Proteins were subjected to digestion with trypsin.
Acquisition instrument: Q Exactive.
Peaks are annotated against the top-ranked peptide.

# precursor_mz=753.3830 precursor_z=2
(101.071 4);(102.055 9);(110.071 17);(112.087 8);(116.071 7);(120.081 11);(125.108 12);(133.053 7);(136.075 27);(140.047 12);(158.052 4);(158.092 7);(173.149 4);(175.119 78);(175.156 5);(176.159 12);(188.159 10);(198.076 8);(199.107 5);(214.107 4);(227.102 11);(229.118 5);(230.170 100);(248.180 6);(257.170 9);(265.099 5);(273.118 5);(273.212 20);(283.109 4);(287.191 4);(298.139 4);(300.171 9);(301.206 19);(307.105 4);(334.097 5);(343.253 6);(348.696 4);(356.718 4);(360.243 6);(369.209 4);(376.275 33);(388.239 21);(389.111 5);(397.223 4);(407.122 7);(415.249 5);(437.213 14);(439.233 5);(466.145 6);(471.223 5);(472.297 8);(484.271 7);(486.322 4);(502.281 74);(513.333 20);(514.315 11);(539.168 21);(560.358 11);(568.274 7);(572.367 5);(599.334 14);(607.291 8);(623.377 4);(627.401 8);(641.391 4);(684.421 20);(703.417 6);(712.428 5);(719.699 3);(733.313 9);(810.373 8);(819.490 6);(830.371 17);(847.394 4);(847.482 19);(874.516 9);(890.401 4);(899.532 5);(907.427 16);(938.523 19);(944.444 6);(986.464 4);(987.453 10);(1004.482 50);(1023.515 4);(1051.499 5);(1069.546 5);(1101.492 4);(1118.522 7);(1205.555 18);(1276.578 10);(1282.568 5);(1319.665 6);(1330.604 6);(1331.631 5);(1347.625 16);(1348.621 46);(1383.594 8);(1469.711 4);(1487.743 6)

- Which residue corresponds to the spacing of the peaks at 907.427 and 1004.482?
  Observed difference: 97.055. Matching residue: proline (P). Residue mass: 97.053.

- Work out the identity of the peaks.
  [(175.12, "y1 +R"), (437.21, "y3 +FD"), (810.37, "y6 +PFE"), (907.43, "y7 +P"), (1004.48, "y8 +P"), (1118.52, "y9 +N"), (1205.56, "y10 +S"), (301.21, "b1 +(+229.16)-A"), (388.24, "b2 +S"), (502.28, "b3 +N"), (599.33, "b4 +P"), (1069.55, "b8"), (158.09, "y1-NH3"), (273.12, "y2-NH3"), (890.40, "y7-NH3"), (986.46, "y8-H2O"), (987.45, "y8-NH3"), (1101.49, "y9-NH3"), (484.27, "b3-H2O"), (273.21, "a1"), (360.24, "a2"), (439.23, "internal-PPPF"), (471.22, "internal-PPFE"), (568.27, "internal-PPPFE"), (733.31, "internal-PPFEFD"), (102.06, "immonium E"), (112.09, "immonium R-NH3"), (120.08, "immonium F"), (230.17, "cleaved tag")]

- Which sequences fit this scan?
  * (+229.16)-ASNPPPFEFDR - 99%

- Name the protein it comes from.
  Uncharacterized protein (NEMVEDRAFT_v1g237983, A7RG09), residues 91 to 101.